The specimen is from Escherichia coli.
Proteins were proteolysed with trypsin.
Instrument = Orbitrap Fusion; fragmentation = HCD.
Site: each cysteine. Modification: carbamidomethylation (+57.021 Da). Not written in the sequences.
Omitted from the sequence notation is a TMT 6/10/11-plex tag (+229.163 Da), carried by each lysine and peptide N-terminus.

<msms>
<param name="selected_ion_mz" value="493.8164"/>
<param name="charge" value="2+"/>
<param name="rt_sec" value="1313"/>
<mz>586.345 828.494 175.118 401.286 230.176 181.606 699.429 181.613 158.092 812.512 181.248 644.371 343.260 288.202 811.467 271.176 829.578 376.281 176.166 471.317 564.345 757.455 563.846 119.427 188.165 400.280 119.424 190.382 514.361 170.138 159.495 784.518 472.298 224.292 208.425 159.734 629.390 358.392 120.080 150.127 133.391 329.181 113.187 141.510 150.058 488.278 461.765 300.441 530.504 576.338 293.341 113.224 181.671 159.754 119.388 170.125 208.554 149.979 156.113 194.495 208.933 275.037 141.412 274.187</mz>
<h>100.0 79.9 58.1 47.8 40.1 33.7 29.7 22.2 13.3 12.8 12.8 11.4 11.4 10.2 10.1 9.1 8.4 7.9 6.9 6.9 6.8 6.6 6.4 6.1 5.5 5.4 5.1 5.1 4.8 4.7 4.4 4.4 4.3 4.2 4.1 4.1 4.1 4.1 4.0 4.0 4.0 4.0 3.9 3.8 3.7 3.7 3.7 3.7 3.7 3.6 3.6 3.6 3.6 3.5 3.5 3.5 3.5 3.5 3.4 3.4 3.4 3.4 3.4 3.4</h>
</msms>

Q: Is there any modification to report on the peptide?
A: No modification to report.

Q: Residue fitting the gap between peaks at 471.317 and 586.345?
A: Between the peaks lies a gap of 115.028, matching aspartate (D), for which the residue mass is 115.027.

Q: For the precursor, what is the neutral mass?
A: 985.618 Da [(m/z − 1.00728) × 2].

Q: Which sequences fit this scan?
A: LGADILR
Confidence: 98%
Alternatives: none found

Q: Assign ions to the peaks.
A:
m/z 158.092: y1-NH3
m/z 175.118: y1
m/z 271.176: y2-NH3
m/z 288.202: y2
m/z 343.260: b1
m/z 400.280: b2
m/z 401.286: y3
m/z 471.317: b3
m/z 586.345: b4
m/z 644.371: y6
m/z 699.429: b5
m/z 784.518: a6
m/z 812.512: b6

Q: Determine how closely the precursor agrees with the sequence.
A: The m/z should be 493.8134 in theory, so the error is +6.0 ppm.